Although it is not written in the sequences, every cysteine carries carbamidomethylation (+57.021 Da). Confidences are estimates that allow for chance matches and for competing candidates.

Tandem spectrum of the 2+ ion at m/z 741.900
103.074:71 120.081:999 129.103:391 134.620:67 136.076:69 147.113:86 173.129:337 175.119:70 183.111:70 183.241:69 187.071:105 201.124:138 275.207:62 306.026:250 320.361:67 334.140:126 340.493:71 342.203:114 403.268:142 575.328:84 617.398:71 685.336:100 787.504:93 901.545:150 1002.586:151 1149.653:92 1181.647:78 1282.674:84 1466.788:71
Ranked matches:
1) EGFFTNGLTLGAKK [secure, 99%]
Modifications: none | Share of listed intensity explained: 60% | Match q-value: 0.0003 | Organism: Homo sapiens | Neutral mass: 1481.785 Da | Residues whose order the peaks leave open: E1-G2, G7-L8, T9-L10, G11-A12
Assigned peaks:
103.074 71 ?
120.081 999 immonium F
129.103 391 y1-H2O
134.620 67 ?
136.076 69 ?
147.113 86 y1
173.129 337 ?
175.119 70 ?
183.111 70 ?
183.241 69 ?
187.071 105 b2
201.124 138 ?
275.207 62 y2
306.026 250 ?
320.361 67 ?
334.140 126 b3
340.493 71 ?
342.203 114 ?
403.268 142 y4
575.328 84 y11^2
617.398 71 y6
685.336 100 ?
787.504 93 y8
901.545 150 y9
1002.586 151 y10
1149.653 92 y11
1181.647 78 ?
1282.674 84 ?
1466.788 71 ?

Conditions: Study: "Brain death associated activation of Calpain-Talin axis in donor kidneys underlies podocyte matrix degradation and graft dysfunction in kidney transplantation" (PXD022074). The sample derives from Homo sapiens. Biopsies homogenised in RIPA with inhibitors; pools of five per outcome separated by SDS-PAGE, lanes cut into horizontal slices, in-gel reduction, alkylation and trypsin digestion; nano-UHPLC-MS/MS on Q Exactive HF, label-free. Sample conditions: run type: fraction series; material: kidney cortex biopsy, pooled; fraction: gel slice 23. Digest: trypsin. The experiment used Q Exactive HF as its mass spectrometer.